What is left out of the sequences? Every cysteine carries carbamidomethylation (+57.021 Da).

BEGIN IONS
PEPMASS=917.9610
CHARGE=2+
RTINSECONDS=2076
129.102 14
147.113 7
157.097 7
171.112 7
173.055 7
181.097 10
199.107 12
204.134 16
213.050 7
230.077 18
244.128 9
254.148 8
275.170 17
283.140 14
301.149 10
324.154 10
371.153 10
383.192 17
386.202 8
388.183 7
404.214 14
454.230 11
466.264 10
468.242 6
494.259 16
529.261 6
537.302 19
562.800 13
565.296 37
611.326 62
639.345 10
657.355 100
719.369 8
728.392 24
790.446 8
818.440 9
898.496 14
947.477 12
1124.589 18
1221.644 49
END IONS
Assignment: GDGVSPTPPEGLAPGVEAGK
Match probability: 0.99
PTMs: none
Molecular formula: C79H127N21O29
Error: -1.9 ppm
Share of listed intensity explained: 82%
Order taken from the database: G1-D2, V4-T7, P9-E10, G11-L12, P14-V16
Fragment ions: y1-H2O at 129.102 | y1 at 147.113 | internal-GV at 157.097 | internal-GL at 171.112 | b2 at 173.055 | internal-PT-H2O at 181.097 | internal-PT at 199.107 | y2 at 204.134 | b3 at 230.077 | internal-GVS at 244.128 | internal-PGV at 254.148 | y3 at 275.170 | internal-PPE at 324.154 | internal-SPTP at 383.192 | y4-H2O at 386.202 | y4 at 404.214 | internal-PGVEA at 454.230 | internal-PEGLA at 468.242 | internal-PPEGL at 494.259 | y12++ at 562.800 | internal-PPEGLA at 565.296 | y13++ at 611.326 | y7-H2O at 639.345 | y7 at 657.355 | y8 at 728.392 | y10 at 898.496 | y12 at 1124.589 | y13 at 1221.644

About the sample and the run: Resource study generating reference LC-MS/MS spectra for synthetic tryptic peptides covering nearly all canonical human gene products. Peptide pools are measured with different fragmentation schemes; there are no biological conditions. Recorded for this sample: run type: standard. Fragmentation mode: HCD. Source: synthetic peptides.